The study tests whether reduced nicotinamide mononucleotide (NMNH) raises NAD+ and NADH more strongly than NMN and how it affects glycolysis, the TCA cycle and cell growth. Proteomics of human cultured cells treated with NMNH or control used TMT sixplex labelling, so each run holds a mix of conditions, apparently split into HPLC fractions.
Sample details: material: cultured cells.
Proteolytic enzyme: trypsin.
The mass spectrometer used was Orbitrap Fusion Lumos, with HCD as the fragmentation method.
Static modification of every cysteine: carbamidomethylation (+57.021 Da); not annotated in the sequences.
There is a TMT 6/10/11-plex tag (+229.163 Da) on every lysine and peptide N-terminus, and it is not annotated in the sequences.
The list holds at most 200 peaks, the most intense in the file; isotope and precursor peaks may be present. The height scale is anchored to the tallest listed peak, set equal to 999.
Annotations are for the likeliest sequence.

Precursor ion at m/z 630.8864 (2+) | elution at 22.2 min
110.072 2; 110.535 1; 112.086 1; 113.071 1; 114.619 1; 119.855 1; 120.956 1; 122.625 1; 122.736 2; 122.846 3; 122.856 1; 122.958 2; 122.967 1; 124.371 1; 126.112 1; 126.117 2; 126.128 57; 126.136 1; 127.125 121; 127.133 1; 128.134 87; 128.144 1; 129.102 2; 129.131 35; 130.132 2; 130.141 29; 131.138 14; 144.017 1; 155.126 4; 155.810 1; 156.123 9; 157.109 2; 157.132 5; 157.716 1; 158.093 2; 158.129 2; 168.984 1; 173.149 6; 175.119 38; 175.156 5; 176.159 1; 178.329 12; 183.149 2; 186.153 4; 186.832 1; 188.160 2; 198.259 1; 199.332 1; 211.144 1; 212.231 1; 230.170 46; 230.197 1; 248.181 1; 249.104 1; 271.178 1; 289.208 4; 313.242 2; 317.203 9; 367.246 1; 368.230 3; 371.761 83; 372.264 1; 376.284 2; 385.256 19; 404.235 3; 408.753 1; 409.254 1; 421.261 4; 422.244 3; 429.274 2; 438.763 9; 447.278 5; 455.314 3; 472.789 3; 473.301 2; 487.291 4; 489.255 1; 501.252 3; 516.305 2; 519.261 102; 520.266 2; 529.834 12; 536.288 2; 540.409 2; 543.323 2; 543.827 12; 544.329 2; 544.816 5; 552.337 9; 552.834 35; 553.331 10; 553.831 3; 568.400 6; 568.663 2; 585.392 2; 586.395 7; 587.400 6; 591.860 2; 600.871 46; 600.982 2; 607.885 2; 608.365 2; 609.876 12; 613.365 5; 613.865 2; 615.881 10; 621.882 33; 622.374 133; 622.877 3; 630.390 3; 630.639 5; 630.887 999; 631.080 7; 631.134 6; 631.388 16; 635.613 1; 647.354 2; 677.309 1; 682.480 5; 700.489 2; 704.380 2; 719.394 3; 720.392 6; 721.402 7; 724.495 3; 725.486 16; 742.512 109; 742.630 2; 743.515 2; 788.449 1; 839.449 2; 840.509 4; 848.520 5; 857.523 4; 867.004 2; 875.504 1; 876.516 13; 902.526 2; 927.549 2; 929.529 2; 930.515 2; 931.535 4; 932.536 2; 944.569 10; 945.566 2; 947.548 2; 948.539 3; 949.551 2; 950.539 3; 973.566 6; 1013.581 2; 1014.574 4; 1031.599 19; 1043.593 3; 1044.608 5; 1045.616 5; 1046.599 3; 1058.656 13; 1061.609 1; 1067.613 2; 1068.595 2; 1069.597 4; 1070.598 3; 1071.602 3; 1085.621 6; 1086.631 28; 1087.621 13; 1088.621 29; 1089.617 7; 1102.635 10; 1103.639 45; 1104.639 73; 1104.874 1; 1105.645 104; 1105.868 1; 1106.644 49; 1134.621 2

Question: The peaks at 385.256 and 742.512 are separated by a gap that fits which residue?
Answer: The gap amounts to 357.256; the matching residue is lysine (K) with a TMT 6/10/11-plex tag at residue mass 357.258.

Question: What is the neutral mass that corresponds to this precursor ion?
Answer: 1259.758 Da, the result of (m/z minus 1.00728) times 2.

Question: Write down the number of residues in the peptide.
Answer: It has 7 residues.

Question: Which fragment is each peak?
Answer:
mz,ion
175.119,y1
385.256,y3
742.512,y4
371.761,y4^2
429.274,y5^2
944.569,y6
472.789,y6^2
317.203,b1
404.235,b2
519.261,b3
876.516,b4
438.763,b4^2
973.566,b5
487.291,b5^2
543.827,b6^2
157.109,y1-H2O
158.093,y1-NH3
271.178,y2-NH3
367.246,y3-H2O
368.230,y3-NH3
725.486,y4-NH3
840.509,y5-NH3
927.549,y6-NH3
501.252,b3-H2O
289.208,a1
848.520,a4
621.882,parent-H2O^2
622.374,parent-NH3^2
630.887,parent^2
183.149,int PI-CO
211.144,int PI
568.400,int KPI
112.086,imm R-NH3
230.170,whole tag
126.117,reporter
126.128,reporter
126.136,reporter
127.125,reporter
127.133,reporter
128.134,reporter
129.131,reporter
130.132,reporter
130.141,reporter
131.138,reporter
372.264,y4^2+i
520.266,b3+i
544.329,b6^2+i
622.877,parent-NH3^2+i
631.388,parent^2+i
743.515,y4+i
945.566,y6+i

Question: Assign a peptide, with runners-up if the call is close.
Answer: SSDKPIR
Estimated confidence: 0.95

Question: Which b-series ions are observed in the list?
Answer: b1, b2, b3, b4, b5 and b6.